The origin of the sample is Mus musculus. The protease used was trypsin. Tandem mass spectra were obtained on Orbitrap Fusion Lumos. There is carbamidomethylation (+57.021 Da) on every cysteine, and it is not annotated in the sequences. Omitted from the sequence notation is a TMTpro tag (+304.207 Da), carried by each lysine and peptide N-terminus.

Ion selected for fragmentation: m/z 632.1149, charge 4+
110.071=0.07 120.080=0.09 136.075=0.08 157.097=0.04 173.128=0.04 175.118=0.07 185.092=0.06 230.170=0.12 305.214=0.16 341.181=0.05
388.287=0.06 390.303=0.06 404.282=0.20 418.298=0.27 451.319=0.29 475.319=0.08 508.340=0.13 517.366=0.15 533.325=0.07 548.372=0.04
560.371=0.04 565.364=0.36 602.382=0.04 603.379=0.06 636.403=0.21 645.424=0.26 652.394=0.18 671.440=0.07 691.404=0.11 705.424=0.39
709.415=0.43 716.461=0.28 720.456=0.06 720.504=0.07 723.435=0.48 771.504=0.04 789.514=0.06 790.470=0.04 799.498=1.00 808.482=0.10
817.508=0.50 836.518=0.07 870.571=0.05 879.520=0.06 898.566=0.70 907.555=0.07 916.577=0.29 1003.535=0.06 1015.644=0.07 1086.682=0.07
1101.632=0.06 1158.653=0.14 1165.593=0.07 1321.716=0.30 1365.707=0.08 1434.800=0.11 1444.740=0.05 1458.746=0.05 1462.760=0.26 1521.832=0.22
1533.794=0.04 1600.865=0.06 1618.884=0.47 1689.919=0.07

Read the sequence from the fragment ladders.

Precursor (4+) at m/z 632.1149: neutral mass 2524.430 Da.

Beginning at water plus a proton (19.018), read the y ions from the C-terminus:
y1 175.118: +156.100 = R
y3 720.504: +545.386 = a gap that fits K(+304.21) + L/I (order open)
y? 1101.632: +381.128 = an unresolved gap
y? 1158.653: +57.021 = G
y? 1321.716: +163.063 = Y
y? 1434.800: +113.084 = L/I
y? 1521.832: +87.032 = S
y? 1618.884: +97.052 = P
y? 1689.919: +71.035 = A
Mass difference, last y ion to MH+: 835.52 = an unresolved gap

b ions in order from the N-terminus, measured from a proton (1.007):
b1 418.298: +417.291 = L/I with the terminal +304.21
b2 565.364: +147.066 = F
b3 636.403: +71.039 = A
b4 723.435: +87.032 = S
b5 836.518: +113.083 = L/I
b6 907.555: +71.037 = A

Sequence with mass gaps: LFASLAPSLYG[381.128][545.386]R. L = Leu or Ile.

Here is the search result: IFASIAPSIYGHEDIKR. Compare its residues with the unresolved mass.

381.128 Da is HED, whose residues add up to 381.128.
545.386 Da is IK(tmtpro), whose residues add up to 545.386.
Total: 2524.430 Da calculated, 2524.430 Da from the precursor.

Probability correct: 99%
Peak identities:
* 110.071 = immonium H
* 120.080 = immonium F
* 136.075 = immonium Y
* 157.097 = internal PS-CO
* 175.118 = y1
* 185.092 = internal PS
* 305.214 = whole tag
* 390.303 = a1
* 418.298 = b1
* 565.364 = b2
* 636.403 = b3
* 705.424 = b4-H2O
* 720.504 = y3
* 723.435 = b4
* 836.518 = b5
* 907.555 = b6
* 1101.632 = y6
* 1158.653 = y7
* 1321.716 = y8
* 1434.800 = y9
* 1521.832 = y10
* 1600.865 = y11-H2O
* 1618.884 = y11
* 1689.919 = y12
Probably mixed in: VLQATVVAVGSGGK, charge 3, m/z 632.06; its peaks: y1 451.319, y2 508.340, b2 517.366, b3 645.424, y4 652.394, y5 709.415, b4 716.461, y6 808.482, b5 817.508, y7 879.520, b6 916.577, b7 1015.644, b8 1086.682